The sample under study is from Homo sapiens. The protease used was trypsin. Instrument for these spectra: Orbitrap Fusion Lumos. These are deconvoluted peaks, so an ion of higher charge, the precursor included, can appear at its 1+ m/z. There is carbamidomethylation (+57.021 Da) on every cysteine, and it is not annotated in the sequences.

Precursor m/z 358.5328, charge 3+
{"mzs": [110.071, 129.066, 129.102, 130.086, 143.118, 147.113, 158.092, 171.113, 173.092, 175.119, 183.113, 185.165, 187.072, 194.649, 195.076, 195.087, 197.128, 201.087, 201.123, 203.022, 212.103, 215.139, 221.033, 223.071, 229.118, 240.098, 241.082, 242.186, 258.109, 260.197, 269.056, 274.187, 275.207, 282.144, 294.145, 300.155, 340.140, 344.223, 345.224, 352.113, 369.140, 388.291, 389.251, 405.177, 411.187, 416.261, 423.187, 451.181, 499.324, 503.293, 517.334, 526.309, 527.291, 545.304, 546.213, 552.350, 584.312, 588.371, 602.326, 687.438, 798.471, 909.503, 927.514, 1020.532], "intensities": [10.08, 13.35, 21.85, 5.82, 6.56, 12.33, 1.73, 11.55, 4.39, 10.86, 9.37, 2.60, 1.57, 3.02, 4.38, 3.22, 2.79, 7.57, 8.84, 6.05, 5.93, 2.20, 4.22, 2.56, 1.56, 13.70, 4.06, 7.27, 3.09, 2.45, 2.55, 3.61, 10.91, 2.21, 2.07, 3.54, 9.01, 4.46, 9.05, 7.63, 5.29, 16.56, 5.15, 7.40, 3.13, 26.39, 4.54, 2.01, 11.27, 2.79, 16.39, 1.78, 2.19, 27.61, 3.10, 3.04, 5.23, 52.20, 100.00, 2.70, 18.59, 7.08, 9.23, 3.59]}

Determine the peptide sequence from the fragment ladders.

The precursor's neutral mass is 1072.577 Da, given m/z 358.5328 and charge 3+.

The y-ion series, read from the C-terminus, with a start of 19.018 (water plus a proton):
y1 147.113: +128.095 = K
y2 275.207: +128.094 = K
y3 388.291: +113.084 = L/I
y4 517.334: +129.043 = E
y5 588.371: +71.037 = A
y6 687.438: +99.067 = V
MH+ minus the last y ion: 386.15 = an unread stretch

So far the sequence reads [gap 386.15]VAELKK, with masses in place of the unread parts. Any L could be I.

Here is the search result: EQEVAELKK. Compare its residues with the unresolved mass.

The gap of 386.15 is EQE, calculated 386.144.
The peptide's calculated mass is 1072.576 Da.

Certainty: high
Peak identities:
  129.102 y1-H2O
  130.086 y1-NH3
  147.113 y1
  194.649 y3++
  240.098 b2-H2O
  241.082 b2-NH3
  258.109 b2
  275.207 y2
  282.144 int EVA-H2O
  300.155 int EVA
  344.223 y6++
  369.140 b3-H2O
  388.291 y3
  499.324 y4-H2O
  517.334 y4
  588.371 y5
  687.438 y6
  798.471 y7-H2O
  927.514 y8-NH3